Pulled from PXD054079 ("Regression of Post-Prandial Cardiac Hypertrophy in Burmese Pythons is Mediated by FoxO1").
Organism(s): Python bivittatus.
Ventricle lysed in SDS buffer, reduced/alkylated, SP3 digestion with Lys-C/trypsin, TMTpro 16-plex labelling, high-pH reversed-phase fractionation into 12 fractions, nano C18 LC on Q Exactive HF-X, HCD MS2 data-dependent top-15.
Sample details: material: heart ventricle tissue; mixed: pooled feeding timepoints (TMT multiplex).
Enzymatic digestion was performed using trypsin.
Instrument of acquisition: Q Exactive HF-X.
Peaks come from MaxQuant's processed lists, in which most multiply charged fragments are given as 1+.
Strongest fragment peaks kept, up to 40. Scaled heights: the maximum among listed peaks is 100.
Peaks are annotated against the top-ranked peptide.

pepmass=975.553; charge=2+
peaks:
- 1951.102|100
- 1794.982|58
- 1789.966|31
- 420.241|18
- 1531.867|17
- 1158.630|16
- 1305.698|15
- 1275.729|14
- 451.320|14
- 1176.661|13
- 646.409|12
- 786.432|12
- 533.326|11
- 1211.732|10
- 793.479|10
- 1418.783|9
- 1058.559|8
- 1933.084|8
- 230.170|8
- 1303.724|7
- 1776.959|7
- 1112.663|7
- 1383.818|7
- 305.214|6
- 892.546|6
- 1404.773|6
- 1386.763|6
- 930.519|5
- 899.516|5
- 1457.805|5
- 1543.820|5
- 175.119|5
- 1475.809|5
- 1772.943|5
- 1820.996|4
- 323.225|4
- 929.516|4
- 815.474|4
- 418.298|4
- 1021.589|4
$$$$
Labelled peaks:
175.119,y1+ +R
815.474,y9+
929.516,y10+ +N
1058.559,y11+ +E
420.241,b1+ +[TMTpro]-D
533.326,b2+ +L
646.409,b3+ +L
793.479,b4+ +F
892.546,b5+ +V
1021.589,b6+ +E
305.214,intact tag
Best candidate: [TMTpro]-DLLFVENGGVAVLSGR
Match confidence: secure
Modifications: a TMTpro tag on the N-terminus; Formula: C81[13C]7H145N21[15N]2O26; Share of listed intensity explained: 18%; Bonds covered: 8 of 15; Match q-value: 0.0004; From protein: Apoptosis-inducing factor 1, mitochondrial (AIFM1, A0A9F2WLA6); Taxon: Python bivittatus; Measured neutral mass: 1949.091 Da; Order taken from the database: G8-G15